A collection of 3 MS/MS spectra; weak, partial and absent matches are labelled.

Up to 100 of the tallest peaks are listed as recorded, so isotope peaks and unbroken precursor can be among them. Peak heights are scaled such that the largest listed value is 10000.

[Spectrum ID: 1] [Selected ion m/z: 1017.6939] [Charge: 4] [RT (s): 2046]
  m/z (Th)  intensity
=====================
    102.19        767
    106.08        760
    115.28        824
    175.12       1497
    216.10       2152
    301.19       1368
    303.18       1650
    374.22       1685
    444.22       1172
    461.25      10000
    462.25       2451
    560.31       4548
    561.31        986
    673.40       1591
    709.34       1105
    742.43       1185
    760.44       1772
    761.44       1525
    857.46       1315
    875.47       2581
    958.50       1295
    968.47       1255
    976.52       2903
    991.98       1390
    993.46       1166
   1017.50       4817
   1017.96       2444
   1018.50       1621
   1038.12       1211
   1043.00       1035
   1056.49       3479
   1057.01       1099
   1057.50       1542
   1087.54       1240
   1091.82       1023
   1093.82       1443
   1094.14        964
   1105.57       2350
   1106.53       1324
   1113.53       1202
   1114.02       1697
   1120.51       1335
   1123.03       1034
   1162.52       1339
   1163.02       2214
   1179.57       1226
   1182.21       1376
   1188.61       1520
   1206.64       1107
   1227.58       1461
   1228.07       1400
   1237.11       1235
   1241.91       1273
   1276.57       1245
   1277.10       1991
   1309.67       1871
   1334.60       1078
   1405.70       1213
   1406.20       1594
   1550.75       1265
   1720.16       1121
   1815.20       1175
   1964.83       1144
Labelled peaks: 175.12 -> y1 | 216.10 -> b3 | 303.18 -> y2 | 374.22 -> y3 | 444.22 -> y4-NH3 | 461.25 -> y4 | 462.25 -> y4 13C | 560.31 -> y5 | 561.31 -> y5 13C | 673.40 -> y6 | 709.34 -> y13-H3PO4^2 | 742.43 -> y7-H2O | 760.44 -> y7 | 761.44 -> y7 13C | 857.46 -> y8-H2O | 875.47 -> y8 | 958.50 -> y9-H2O | 976.52 -> y9 | 991.98 -> b21-H3PO4^2 | 1056.49 -> b22-H3PO4^2 | 1087.54 -> y10-H2O | 1105.57 -> y10 | 1113.53 -> b23-H3PO4^2 | 1162.52 -> b23^2 | 1163.02 -> b23^2 13C | 1188.61 -> y11-H3PO4 | 1227.58 -> b25-H3PO4^2 | 1228.07 -> b25-H3PO4^2 13C | 1276.57 -> b25^2
Possible sequences: {"TGGIGDS[Phospho]RPPSFHPHAGGGSQENLDNDT[Phospho]ETDSLVSAQR with an M+1 precursor": "20%", "TGGIGDSRPPS[Phospho]FHPHAGGGSQENLDNDT[Phospho]ETDSLVSAQR with an M+1 precursor": "15%", "TGGIGDS[Phospho]RPPSFHPHAGGGSQENLDNDTET[Phospho]DSLVSAQR with an M+1 precursor": "10%", "TGGIGDSRPPS[Phospho]FHPHAGGGSQENLDNDTET[Phospho]DSLVSAQR with an M+1 precursor": "10%", "anything else": "45%"}
Positional isomers that this scan does not fully resolve.

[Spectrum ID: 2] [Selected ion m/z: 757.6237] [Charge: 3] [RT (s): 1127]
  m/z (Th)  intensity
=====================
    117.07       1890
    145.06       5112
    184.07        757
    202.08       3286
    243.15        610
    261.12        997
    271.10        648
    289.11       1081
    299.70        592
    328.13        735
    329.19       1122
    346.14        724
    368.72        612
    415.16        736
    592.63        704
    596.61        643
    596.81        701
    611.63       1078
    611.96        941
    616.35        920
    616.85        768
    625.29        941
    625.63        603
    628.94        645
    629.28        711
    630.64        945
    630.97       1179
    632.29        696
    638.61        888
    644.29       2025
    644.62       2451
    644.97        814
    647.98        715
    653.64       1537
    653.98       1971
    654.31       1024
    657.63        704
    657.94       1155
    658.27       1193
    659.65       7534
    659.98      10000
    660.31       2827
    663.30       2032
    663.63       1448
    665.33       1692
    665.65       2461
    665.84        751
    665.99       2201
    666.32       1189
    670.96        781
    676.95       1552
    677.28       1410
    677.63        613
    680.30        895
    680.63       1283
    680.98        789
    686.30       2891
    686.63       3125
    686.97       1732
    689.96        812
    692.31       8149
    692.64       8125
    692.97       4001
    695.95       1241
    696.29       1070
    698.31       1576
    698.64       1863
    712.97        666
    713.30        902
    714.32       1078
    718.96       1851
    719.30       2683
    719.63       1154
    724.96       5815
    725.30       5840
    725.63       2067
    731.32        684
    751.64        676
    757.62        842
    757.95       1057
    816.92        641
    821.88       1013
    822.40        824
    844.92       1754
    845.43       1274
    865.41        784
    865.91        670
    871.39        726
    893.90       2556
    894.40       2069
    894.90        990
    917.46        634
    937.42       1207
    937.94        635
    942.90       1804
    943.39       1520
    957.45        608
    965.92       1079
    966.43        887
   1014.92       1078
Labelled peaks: 117.07 -> a2 | 145.06 -> b2 | 184.07 -> b3-H2O | 202.08 -> b3 | 243.15 -> y4^2 | 261.12 -> a4 | 271.10 -> b4-H2O | 289.11 -> b4 | 299.70 -> y5^2 | 328.13 -> b5-H2O | 329.19 -> y3 | 346.14 -> b5 | 415.16 -> b6-H2O | 596.81 -> y10-H3PO4^2 | 665.33 -> y11-H3PO4^2 | 714.32 -> y11^2 | 724.96 -> precursor-H3PO4^3 | 725.30 -> precursor-H3PO4^3 13C | 725.63 -> precursor-H3PO4^3 13C2 | 757.62 -> precursor^3 | 757.95 -> precursor^3 13C | 942.90 -> y16-H3PO4^2 | 943.39 -> y16-H3PO4^2 13C | 1014.92 -> y18-H3PO4^2
Possible sequences: {"SGGSGSES[Phospho]DHTTRS[Phospho]S[Phospho]LRGPR": "15%", "SGGSGS[Phospho]ESDHTTRS[Phospho]S[Phospho]LRGPR": "15%", "SGGSGSES[Phospho]DHTT[Phospho]RSS[Phospho]LRGPR": "10%", "SGGSGS[Phospho]ESDHTT[Phospho]RSS[Phospho]LRGPR": "10%", "anything else": "50%"}
Positional isomers that this scan does not fully resolve.

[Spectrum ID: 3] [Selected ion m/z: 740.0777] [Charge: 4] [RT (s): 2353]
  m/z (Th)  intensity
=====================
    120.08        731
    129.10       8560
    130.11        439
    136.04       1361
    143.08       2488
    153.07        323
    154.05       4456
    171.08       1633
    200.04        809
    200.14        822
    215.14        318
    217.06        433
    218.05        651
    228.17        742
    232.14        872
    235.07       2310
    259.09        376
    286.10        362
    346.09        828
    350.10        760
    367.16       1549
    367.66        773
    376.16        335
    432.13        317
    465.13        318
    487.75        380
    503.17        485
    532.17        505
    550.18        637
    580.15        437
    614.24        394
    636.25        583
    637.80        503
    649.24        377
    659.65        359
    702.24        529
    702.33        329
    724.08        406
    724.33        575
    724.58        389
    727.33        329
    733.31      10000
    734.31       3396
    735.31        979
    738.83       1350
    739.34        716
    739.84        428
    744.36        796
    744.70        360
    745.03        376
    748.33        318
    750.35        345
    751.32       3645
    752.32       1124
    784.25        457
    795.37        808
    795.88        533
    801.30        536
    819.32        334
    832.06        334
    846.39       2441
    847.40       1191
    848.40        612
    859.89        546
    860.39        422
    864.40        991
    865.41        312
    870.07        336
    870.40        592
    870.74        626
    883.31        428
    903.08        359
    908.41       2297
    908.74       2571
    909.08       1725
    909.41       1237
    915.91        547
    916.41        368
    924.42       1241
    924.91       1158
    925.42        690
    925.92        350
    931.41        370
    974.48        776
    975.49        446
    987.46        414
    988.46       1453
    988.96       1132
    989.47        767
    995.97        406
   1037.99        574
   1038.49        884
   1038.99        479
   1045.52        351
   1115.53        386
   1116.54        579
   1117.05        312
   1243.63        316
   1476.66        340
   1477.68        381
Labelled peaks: 120.08 -> F immonium | 171.08 -> b2-CH4SO | 200.14 -> AK internal | 217.06 -> b2-H2O | 228.17 -> VK internal | 232.14 -> y2 | 235.07 -> b2 | 259.09 -> EE internal | 286.10 -> b3-CH4SO | 346.09 -> DDD internal | 350.10 -> b3 | 367.16 -> y6^2 | 367.66 -> y6^2 13C | 432.13 -> SDDN internal | 465.13 -> b4 | 487.75 -> y8^2 | 580.15 -> b5 | 636.25 -> y5 | 637.80 -> y11^2 | 724.08 -> precursor-CH4SO^4 | 724.33 -> precursor-CH4SO^4 13C | 724.58 -> precursor-CH4SO^4 13C2 | 733.31 -> y6 | 734.31 -> y6 13C | 744.36 -> y20^3 | 744.70 -> y20^3 13C | 745.03 -> y20^3 13C2 | 784.25 -> b7 | 795.37 -> y14^2 | 819.32 -> b8-CH4SO | 846.39 -> y7 | 847.40 -> y7 13C | 848.40 -> y7 13C2 | 859.89 -> y15^2 | 860.39 -> y15^2 13C | 870.07 -> y23^3 | 870.40 -> y23^3 13C | 883.31 -> b8 | 908.41 -> y24^3 | 908.74 -> y24^3 13C | 909.08 -> y24^3 13C2 | 909.41 -> y24^3 13C3 | 915.91 -> y16-NH3^2 | 916.41 -> y16-NH3^2 13C | 924.42 -> y16^2 | 924.91 -> y16^2 13C | 925.42 -> y16^2 13C2 | 925.92 -> y16^2 13C3 | 974.48 -> y8 | 988.46 -> y17^2 | 988.96 -> y17^2 13C | 989.47 -> y17^2 13C2 | 1037.99 -> y18^2 | 1038.49 -> y18^2 13C | 1038.99 -> y18^2 13C2 | 1045.52 -> y9 | 1476.66 -> y13
Possible sequences: {"SM[Oxidation]DDDFGVVKEEISDDNAKLPC[Carbamidomethyl]FN[Ammonia-loss]GR": "75%", "anything else": "25%"}

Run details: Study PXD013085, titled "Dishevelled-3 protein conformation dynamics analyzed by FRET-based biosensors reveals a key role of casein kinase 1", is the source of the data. This one is from Homo sapiens. Sample conditions: strain: HEK293; material: immunoprecipitated FLAG-DVL3 gel band from cells; genotype: FLAG-DVL3 overexpression; extract: TiO2 phosphopeptide enrichment; method: nanoLC-MS/MS DDA HCD, 65 min gradient. Proteolytic enzyme: trypsin. For these spectra the fragmentation method was HCD.